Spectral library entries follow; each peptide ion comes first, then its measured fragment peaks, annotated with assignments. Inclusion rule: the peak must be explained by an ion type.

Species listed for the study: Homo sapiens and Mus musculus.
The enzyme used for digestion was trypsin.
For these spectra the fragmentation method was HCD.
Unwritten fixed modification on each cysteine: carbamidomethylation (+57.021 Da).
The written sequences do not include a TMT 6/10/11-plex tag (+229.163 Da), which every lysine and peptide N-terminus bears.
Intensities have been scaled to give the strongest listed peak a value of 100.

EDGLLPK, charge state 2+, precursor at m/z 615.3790
-----
230.17(79.1) = whole tag
331.22(9.3) = a1
359.21(14.2) = b1
376.28(17.0) = y1
473.33(100.0) = y2
474.24(37.6) = b2
586.41(13.2) = y3
644.34(40.3) = b4
729.43(9.2) = a5
756.52(18.0) = y5
757.43(43.8) = b5
854.51(2.3) = y6-NH3
871.54(8.3) = y6
-----
Match confidence: 85%

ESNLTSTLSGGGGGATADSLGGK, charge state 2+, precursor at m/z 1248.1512
-----
230.17(100.0) = whole tag
331.22(19.3) = a1
359.21(39.9) = b1
376.27(32.1) = y1
418.25(11.5) = a2
433.30(31.6) = y2
446.24(26.9) = b2
490.32(65.2) = y3
532.29(15.7) = a3
560.29(87.2) = b3
603.40(23.5) = y4
645.38(42.4) = a4
673.37(51.3) = b4
690.43(95.5) = y5
746.42(13.1) = a5
756.40(9.8) = b5-H2O
774.42(51.6) = b5
805.46(24.5) = y6
833.45(6.6) = a6
843.44(16.6) = b6-H2O
861.45(34.3) = b6
876.50(24.8) = y7
934.50(11.6) = a7
944.49(18.5) = b7-H2O
962.50(32.5) = b7
977.55(18.8) = y8
1030.58(6.2) = y9-H2O
1047.59(9.7) = a8
1048.58(9.1) = y9
1057.57(13.3) = b8-H2O
1058.56(7.1) = b8-NH3
1075.58(21.7) = b8
1105.60(16.7) = y10
1144.59(8.3) = b9-H2O
1162.61(28.0) = b9
1201.63(6.6) = b10-H2O
1219.64(23.1) = b10
1239.14(14.9) = parent-H2O++
1276.66(24.3) = b11
1390.69(7.6) = b13
1420.72(37.7) = y15
1518.75(7.9) = b15
1533.80(13.2) = y16
1721.87(14.1) = y18
1805.88(12.2) = b18
1822.93(11.3) = y19
-----
Match confidence: 99%

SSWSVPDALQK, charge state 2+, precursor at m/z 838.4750
-----
213.09(6.1) = internal PD
230.17(100.0) = whole tag
246.12(1.9) = internal SW-CO
274.12(2.0) = internal SW
284.12(9.8) = internal PDA
289.21(9.3) = a1
317.20(22.8) = b1
376.24(6.1) = a2
376.28(40.0) = y1
386.22(3.5) = b2-H2O
397.21(3.9) = internal PDAL
404.23(25.9) = b2
450.77(1.6) = y6++
486.32(1.7) = y2-H2O
487.31(6.7) = y2-NH3
504.33(26.0) = y2
525.27(6.1) = internal PDALQ
562.32(21.5) = a3
590.31(29.8) = b3
617.42(15.1) = y3
649.35(14.9) = a4
659.33(19.4) = b4-H2O
677.34(85.6) = b4
688.45(47.0) = y4
748.42(28.2) = a5
758.40(18.8) = b5-H2O
776.41(51.1) = b5
786.45(1.9) = y5-NH3
803.48(6.6) = y5
829.47(8.6) = parent-H2O++
882.52(2.4) = y6-H2O
883.50(3.8) = y6-NH3
900.53(98.4) = y6
970.48(1.7) = b7-H2O
988.49(26.0) = b7
999.60(9.7) = y7
1059.53(11.3) = b8
1086.63(13.5) = y8
1172.61(6.9) = b9
1300.68(3.5) = b10
1359.74(5.0) = y10
-----
Match confidence: 99%